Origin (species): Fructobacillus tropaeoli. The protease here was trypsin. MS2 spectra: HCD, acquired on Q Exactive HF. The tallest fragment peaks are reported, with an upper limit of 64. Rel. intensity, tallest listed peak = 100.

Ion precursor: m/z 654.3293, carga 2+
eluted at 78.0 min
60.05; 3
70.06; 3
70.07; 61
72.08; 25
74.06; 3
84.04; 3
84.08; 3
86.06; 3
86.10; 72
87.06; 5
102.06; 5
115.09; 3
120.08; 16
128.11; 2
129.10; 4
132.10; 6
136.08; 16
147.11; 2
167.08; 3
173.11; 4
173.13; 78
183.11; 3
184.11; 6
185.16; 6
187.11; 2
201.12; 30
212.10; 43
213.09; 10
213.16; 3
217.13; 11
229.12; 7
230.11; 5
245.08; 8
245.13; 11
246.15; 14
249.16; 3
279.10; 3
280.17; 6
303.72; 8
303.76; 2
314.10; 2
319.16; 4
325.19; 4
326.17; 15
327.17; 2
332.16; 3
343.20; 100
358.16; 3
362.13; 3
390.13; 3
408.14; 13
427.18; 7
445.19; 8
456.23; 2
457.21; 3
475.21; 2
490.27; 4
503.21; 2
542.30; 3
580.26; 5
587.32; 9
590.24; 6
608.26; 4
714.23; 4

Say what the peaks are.
m/z 132.10: y1
m/z 246.15: y2
m/z 343.20: y3
m/z 490.27: y4
m/z 587.32: y5
m/z 201.12: b2
m/z 445.19: b4
m/z 608.26: b5
m/z 229.12: y2-NH3
m/z 325.19: y3-H2O
m/z 326.17: y3-NH3
m/z 183.11: b2-H2O
m/z 427.18: b4-H2O
m/z 590.24: b5-H2O
m/z 60.05: a1
m/z 173.13: a2
m/z 580.26: a5
m/z 184.11: PN-CO internal
m/z 212.10: PN internal
m/z 217.13: PF-CO internal
m/z 245.08: ED internal
m/z 245.13: PF internal
m/z 279.10: DY internal
m/z 358.16: IED internal
m/z 390.13: EDY-H2O internal
m/z 408.14: EDY internal
m/z 456.23: PFPN internal
m/z 70.07: imm. P
m/z 84.04: imm. E-H2O
m/z 86.10: imm. L/I
m/z 87.06: imm. N
m/z 102.06: imm. E
m/z 120.08: imm. F
m/z 136.08: imm. Y

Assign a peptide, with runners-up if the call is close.
SIEDYIPFPNL 0.99